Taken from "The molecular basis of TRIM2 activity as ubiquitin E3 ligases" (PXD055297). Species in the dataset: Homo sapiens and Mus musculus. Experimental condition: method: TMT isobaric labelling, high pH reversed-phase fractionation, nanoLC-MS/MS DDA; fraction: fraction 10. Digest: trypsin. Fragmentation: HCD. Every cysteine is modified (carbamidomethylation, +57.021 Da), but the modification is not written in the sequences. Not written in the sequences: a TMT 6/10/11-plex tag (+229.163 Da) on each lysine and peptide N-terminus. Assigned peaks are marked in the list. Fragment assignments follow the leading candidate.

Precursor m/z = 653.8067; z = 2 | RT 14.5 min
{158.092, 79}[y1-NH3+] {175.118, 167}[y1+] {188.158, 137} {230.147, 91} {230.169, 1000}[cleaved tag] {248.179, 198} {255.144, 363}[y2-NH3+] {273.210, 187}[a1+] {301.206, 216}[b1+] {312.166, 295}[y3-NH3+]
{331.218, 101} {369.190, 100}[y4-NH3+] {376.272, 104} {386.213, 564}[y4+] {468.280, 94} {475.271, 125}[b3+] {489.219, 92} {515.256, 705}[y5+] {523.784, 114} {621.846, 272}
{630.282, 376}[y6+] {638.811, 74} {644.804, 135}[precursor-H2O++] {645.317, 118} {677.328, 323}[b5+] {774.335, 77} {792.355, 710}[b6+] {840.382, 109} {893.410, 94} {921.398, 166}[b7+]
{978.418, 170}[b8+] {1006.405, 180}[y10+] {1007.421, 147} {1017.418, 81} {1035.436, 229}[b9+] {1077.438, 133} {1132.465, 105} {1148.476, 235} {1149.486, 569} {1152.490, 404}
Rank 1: ASSSDDEGGPR
Confidence: very high
Elemental formula: C48[13C]4H84N15[15N]O23
Monoisotopic mass: 1305.6000 Da
Intensity explained: 65%
Backbone bonds with an ion: 8 of 10
Precursor neutral mass: 1305.599 Da